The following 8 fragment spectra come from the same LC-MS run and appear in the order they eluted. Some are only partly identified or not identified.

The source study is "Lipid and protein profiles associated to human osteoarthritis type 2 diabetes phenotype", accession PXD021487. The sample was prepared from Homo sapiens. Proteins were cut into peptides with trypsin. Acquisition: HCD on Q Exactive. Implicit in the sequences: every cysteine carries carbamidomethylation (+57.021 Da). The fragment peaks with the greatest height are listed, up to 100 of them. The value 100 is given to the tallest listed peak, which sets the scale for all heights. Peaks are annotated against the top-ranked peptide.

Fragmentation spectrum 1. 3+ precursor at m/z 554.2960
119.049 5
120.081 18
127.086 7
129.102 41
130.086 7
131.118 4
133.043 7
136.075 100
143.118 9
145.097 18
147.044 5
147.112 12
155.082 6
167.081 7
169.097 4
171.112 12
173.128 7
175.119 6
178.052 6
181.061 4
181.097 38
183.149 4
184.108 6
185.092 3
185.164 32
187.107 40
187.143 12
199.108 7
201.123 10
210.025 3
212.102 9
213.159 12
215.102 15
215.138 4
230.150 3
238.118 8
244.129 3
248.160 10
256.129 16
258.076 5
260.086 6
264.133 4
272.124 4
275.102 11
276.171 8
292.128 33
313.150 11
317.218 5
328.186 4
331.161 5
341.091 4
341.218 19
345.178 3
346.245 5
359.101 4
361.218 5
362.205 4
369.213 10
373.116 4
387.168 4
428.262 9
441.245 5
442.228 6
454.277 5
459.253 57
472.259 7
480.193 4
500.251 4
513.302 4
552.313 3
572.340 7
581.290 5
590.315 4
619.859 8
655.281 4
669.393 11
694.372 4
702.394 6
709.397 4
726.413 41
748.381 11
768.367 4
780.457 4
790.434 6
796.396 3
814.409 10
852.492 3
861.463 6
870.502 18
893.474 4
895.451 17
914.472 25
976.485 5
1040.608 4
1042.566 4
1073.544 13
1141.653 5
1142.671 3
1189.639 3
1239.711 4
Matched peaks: no ion series assigned
Candidates, best first: unidentified
Precursor neutral mass: 1659.866 Da

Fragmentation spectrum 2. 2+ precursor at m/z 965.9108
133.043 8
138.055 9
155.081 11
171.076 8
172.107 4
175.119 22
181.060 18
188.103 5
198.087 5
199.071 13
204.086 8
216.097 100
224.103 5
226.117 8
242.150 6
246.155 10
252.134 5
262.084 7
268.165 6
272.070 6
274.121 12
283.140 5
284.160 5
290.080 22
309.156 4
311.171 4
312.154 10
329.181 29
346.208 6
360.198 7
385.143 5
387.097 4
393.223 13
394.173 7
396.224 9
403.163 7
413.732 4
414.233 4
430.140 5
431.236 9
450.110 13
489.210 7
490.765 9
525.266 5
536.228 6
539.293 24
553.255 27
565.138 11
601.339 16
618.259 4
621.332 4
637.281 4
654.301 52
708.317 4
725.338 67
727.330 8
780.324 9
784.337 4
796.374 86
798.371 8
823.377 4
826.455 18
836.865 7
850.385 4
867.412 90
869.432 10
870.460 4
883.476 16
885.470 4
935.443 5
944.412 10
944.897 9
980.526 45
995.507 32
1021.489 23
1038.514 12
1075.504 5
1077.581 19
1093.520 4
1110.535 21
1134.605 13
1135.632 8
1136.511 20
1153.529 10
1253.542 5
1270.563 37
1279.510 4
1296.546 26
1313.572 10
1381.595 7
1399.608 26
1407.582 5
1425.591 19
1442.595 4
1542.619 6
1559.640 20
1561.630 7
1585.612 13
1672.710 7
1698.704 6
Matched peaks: 133.043 is immonium C(cam), 175.119 is y1, 188.103 is a2, 198.087 is b2-H2O, 199.071 is b2-NH3, 216.097 is b2, 242.150 is internal QL, 246.155 is y2, 262.084 is internal TC, 272.070 is internal CE-H2O, 274.121 is internal LC, 290.080 is internal CE, 311.171 is b3-H2O, 312.154 is b3-NH3, 329.181 is b3, 393.223 is y3, 403.163 is internal LCE, 450.110 is internal CEC, 489.210 is b4, 536.228 is y4-NH3, 553.255 is y4, 565.138 is internal CECD, 618.259 is b5, 637.281 is y5-NH3, 654.301 is y5, 708.317 is y6-NH3, 725.338 is y6, 796.374 is y7, 850.385 is y8-NH3, 867.412 is y8, 1021.489 is y9-NH3, 1038.514 is y9, 1136.511 is y10-NH3, 1153.529 is y10, 1296.546 is y11-NH3, 1313.572 is y11, 1425.591 is y12-NH3, 1585.612 is y13-NH3, 1698.704 is y14-NH3
Candidates, best first:
* SQLCECDK[+43.0058]AAATCFAR [very likely]
Share of listed intensity explained: 57%
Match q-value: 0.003
Precursor neutral mass: 1929.807 Da
Order not fixed by the main ion series: S1-Q2

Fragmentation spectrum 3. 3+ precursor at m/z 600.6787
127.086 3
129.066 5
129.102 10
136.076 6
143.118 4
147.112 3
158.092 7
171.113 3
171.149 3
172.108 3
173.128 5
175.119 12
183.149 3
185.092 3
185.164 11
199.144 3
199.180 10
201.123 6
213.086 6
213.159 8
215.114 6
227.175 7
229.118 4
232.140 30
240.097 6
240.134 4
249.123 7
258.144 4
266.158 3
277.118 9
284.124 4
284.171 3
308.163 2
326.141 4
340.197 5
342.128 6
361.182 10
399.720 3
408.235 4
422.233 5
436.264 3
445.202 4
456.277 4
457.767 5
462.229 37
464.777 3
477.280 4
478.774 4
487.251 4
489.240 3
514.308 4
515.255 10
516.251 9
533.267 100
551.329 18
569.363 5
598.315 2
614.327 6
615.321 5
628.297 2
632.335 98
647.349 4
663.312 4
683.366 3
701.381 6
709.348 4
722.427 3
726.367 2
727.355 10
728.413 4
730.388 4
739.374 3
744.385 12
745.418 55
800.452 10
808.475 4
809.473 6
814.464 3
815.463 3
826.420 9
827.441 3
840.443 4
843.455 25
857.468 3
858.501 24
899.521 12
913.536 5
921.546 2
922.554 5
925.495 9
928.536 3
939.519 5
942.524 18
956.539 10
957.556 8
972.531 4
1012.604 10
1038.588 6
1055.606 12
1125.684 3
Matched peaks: 143.118 is internal VA-CO, 158.092 is y1-NH3, 171.113 is internal VA, 171.149 is internal VV-CO, 175.119 is y1, 185.164 is internal VL-CO, 199.144 is internal VV, 199.180 is internal LL-CO, 201.123 is internal EV-CO, 213.159 is internal VL, 215.114 is y2-NH3, 227.175 is internal LL, 229.118 is internal EV, 232.140 is y2, 240.134 is internal EK-H2O, 258.144 is internal EK, 340.197 is b3-H2O, 361.182 is y3, 422.233 is b7++, 445.202 is y4-NH3, 456.277 is internal KEVV, 462.229 is y4, 487.251 is b4, 515.255 is y5-H2O, 533.267 is y5, 598.315 is b5-NH3, 614.327 is y6-H2O, 632.335 is y6, 727.355 is b6-NH3, 744.385 is b6, 745.418 is y7, 815.463 is a7, 826.420 is b7-NH3, 843.455 is b7, 858.501 is y8, 925.495 is b8-NH3, 942.524 is b8, 1038.588 is b9-NH3, 1055.606 is b9
Candidates, best first:
* VSK[+43.0058]EKEVVLLVATEGR [likely]
* [+43.0058]-VSKEKEVVLLVATEGR [long shot]
Positional isomers that this scan does not fully resolve.
Precursor neutral mass: 1799.014 Da

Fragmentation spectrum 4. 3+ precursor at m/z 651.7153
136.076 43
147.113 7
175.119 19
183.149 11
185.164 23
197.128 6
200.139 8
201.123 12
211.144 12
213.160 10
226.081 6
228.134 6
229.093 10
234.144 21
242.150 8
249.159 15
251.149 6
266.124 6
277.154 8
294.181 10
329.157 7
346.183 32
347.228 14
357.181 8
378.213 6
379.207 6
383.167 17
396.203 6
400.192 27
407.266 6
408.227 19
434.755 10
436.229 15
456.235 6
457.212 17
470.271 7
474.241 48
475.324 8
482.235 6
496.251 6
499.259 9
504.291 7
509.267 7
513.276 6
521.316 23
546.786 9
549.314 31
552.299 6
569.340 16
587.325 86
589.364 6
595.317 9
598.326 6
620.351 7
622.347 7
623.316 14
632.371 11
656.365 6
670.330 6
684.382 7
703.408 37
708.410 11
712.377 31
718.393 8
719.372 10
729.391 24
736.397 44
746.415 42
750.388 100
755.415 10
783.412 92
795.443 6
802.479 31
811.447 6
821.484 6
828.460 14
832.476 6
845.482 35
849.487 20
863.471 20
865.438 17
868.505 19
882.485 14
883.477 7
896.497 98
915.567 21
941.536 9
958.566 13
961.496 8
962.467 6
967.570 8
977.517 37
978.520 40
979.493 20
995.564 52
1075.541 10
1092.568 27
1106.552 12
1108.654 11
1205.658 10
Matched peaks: 136.076 is immonium Y, 147.113 is y1, 234.144 is y2, 347.228 is y3, 379.207 is internal LQH, 400.192 is internal NNK[+43.0058], 436.229 is b4, 499.259 is internal VNNK[+43.0058], 513.276 is internal NNK[+43.0058]I, 521.316 is a5, 549.314 is b5, 632.371 is y5, 684.382 is a6, 712.377 is b6, 729.391 is y6-NH3, 746.415 is y6, 755.415 is a7, 783.412 is b7, 795.443 is b14-NH3++, 828.460 is y7-NH3, 845.482 is y7, 868.505 is a8, 896.497 is b8, 941.536 is y8-NH3, 958.566 is y8, 967.570 is a9, 995.564 is b9, 1108.654 is b10
Candidates, best first:
* GLQHLYALVLVNNK[+43.0058]ISK [very likely]
Share of listed intensity explained: 38%
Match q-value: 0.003
Precursor neutral mass: 1952.124 Da
Order not fixed by the main ion series: G1-H4, N13-K14

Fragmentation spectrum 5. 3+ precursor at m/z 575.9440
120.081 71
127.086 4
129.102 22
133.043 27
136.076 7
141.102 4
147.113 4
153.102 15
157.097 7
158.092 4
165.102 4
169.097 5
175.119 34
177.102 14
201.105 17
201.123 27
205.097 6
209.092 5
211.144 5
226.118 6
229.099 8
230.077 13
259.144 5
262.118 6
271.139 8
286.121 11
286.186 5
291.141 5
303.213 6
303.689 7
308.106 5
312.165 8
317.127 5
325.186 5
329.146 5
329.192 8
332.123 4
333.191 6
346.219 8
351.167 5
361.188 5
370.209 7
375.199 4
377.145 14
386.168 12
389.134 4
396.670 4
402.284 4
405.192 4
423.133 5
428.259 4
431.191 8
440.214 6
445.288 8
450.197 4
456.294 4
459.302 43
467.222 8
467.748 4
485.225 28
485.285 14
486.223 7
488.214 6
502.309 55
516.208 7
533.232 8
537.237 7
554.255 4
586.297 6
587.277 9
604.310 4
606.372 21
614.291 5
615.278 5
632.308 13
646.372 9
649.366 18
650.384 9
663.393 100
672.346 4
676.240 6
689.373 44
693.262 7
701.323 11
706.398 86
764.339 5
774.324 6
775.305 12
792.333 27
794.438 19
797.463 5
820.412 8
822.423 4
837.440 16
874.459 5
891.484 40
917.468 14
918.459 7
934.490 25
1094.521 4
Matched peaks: no ion series assigned
Candidates, best first: not identified
Precursor neutral mass: 1724.810 Da

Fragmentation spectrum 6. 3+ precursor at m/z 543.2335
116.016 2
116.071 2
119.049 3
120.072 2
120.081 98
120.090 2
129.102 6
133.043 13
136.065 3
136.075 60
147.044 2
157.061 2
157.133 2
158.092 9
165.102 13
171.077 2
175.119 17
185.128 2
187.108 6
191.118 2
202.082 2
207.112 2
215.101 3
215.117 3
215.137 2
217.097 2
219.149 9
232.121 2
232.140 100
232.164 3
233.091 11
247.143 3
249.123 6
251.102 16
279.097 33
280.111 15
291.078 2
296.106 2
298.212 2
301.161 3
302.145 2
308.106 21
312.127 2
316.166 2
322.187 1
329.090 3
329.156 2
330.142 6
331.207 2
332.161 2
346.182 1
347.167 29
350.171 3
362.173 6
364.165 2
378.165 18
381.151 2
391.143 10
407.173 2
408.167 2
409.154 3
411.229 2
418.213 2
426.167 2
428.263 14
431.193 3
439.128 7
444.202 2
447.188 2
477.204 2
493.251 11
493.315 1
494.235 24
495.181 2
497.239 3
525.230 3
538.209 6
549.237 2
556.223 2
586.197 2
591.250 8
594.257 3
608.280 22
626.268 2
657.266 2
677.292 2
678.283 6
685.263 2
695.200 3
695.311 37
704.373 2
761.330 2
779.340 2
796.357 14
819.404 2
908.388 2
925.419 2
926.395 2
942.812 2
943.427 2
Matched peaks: 120.081 is immonium F, 133.043 is immonium C(cam), 136.075 is immonium Y, 158.092 is y1-NH3, 175.119 is y1, 187.108 is internal DV-CO, 202.082 is internal SN, 215.101 is internal DV, 219.149 is internal VF-CO, 232.140 is y2, 247.143 is internal VF, 249.123 is internal FT, 251.102 is a2, 279.097 is b2, 280.111 is internal FC-CO, 308.106 is internal FC, 329.156 is y3-H2O, 330.142 is y3-NH3, 347.167 is y3, 350.171 is a3, 362.173 is internal DVF, 378.165 is b3, 391.143 is internal CFT-H2O, 407.173 is internal VFC, 409.154 is internal CFT, 477.204 is y4-NH3, 494.235 is y4, 497.239 is a4, 525.230 is b4, 556.223 is internal FCFT, 591.250 is y5-NH3, 608.280 is y5, 657.266 is a5, 678.283 is y6-NH3, 685.263 is b5, 695.311 is y6, 796.357 is y7, 925.419 is y8-H2O, 926.395 is y8-NH3, 943.427 is y8
Candidates, best first:
* YDVFCFTSNFN[+0.9840]GR [near certain]
Share of listed intensity explained: 78%
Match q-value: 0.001
Precursor neutral mass: 1626.679 Da
Order not fixed by the main ion series: Y1-D2

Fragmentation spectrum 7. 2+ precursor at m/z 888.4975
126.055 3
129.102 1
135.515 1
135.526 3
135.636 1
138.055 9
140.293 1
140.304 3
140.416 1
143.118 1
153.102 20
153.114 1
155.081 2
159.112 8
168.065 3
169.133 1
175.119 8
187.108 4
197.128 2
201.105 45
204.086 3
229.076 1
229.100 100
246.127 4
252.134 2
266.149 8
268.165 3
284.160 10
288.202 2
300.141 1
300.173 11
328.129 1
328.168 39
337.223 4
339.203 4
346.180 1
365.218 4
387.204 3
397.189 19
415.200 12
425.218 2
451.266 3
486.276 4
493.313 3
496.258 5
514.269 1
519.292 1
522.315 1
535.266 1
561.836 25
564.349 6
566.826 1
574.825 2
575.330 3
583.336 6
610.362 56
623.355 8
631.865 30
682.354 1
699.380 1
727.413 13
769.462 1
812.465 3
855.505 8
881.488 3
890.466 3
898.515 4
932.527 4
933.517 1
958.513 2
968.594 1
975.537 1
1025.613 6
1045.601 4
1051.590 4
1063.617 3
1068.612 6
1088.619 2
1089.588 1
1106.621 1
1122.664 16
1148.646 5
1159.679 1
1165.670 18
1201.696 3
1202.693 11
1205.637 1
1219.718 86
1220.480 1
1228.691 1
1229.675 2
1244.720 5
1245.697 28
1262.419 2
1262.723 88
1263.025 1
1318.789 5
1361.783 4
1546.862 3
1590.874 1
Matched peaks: 159.112 is a2, 175.119 is y1, 187.108 is b2, 252.134 is internal PPG, 266.149 is b3-H2O, 268.165 is internal PGI, 284.160 is b3, 288.202 is y2, 328.168 is internal VPM, 365.218 is internal PPGI, 387.204 is a4, 397.189 is b4-H2O, 415.200 is b4, 425.218 is internal PMVP, 451.266 is y3, 486.276 is a5, 496.258 is b5-H2O, 514.269 is b5, 564.349 is y4, 574.825 is y9-NH3++, 583.336 is y9++, 623.355 is y10-NH3++, 631.865 is y10++, 699.380 is internal PPGIK[+43.0058]Y, 727.413 is y5, 881.488 is y6-NH3, 898.515 is y6, 1051.590 is y8-NH3, 1068.612 is y8, 1148.646 is y9-NH3, 1165.670 is y9, 1245.697 is y10-NH3, 1262.723 is y10, 1361.783 is y11
Candidates, best first:
* SVPMVPPGIK[+43.0058]YLYLR [very likely]
Share of listed intensity explained: 42%
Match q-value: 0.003
Precursor neutral mass: 1774.980 Da
Order not fixed by the main ion series: S1-V2, G8-I9

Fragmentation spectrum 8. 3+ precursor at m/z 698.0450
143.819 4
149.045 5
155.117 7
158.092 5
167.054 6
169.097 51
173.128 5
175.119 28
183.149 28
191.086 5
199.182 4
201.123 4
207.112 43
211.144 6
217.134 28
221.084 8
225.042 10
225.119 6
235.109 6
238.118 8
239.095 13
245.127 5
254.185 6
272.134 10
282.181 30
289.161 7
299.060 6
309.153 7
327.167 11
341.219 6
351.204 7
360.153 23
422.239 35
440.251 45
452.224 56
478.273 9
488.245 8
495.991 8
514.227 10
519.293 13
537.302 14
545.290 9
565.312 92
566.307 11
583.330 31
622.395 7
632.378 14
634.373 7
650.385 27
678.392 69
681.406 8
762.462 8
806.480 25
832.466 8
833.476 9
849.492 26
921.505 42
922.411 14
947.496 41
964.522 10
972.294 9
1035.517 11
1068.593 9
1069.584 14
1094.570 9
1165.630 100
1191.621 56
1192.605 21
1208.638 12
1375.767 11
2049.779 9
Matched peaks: no ion series assigned
Candidates, best first: unknown
Precursor neutral mass: 2091.113 Da